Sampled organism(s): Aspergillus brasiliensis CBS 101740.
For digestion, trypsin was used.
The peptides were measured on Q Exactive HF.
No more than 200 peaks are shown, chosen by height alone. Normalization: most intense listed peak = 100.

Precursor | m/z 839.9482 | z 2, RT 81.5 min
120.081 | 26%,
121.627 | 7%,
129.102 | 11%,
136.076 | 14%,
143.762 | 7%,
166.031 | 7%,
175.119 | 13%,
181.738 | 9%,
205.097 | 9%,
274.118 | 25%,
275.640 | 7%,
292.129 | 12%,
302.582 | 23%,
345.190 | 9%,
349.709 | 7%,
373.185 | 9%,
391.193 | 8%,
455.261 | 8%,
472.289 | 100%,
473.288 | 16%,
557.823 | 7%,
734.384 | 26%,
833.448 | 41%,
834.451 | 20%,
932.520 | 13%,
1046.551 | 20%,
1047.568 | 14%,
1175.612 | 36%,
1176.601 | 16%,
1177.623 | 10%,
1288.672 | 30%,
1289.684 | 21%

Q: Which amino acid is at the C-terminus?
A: Arginine (R)

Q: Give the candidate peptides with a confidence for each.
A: FGSVLENVVFDPISR - 90%

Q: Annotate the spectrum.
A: 175.119 [y1] | 472.289 [y4] | 734.384 [y6] | 833.448 [y7] | 932.520 [y8] | 1046.551 [y9] | 1175.612 [y10] | 1288.672 [y11] | 205.097 [b2] | 292.129 [b3] | 391.193 [b4] | 455.261 [y4-NH3] | 274.118 [b3-H2O] | 373.185 [b4-H2O] | 120.081 [F immonium] | 473.288 [y4 isotope] | 834.451 [y7 isotope] | 1289.684 [y11 isotope]

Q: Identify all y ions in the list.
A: y1, y4, y6, y7, y8, y9, y10 and y11.

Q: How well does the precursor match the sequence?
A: The deviation from the calculated m/z of 839.9436 is +5.5 ppm.